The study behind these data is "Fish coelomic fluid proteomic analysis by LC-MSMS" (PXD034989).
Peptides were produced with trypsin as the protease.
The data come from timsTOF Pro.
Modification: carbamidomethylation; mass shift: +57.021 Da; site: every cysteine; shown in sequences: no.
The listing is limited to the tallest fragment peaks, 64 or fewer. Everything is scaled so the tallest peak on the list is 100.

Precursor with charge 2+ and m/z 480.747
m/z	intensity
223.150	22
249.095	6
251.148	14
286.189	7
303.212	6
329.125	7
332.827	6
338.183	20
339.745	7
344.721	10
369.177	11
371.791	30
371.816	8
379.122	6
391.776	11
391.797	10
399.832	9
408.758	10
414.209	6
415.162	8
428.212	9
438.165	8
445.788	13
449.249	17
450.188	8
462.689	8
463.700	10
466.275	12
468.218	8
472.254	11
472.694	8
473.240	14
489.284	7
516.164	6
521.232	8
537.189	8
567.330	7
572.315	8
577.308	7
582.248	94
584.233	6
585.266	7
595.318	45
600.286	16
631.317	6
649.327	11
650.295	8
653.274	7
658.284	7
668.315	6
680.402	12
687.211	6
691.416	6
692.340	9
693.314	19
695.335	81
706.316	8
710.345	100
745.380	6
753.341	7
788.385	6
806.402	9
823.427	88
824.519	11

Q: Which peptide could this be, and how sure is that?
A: HIDEYRK 99%

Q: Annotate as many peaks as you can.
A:
m/z 251.148: b_2
m/z 286.189: y_2-NH3
m/z 303.212: y_2
m/z 338.183: a_3
m/z 449.249: y_3-NH3
m/z 466.275: y_3
m/z 577.308: y_4-H2O
m/z 595.318: y_4
m/z 658.284: b_5
m/z 692.340: y_5-H2O
m/z 693.314: y_5-NH3
m/z 710.345: y_5
m/z 806.402: y_6-NH3
m/z 823.427: y_6

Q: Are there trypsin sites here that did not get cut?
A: missed=1; after R6.

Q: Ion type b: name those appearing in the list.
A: b2 and b5.

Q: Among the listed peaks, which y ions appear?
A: y2, y3, y4, y5 and y6.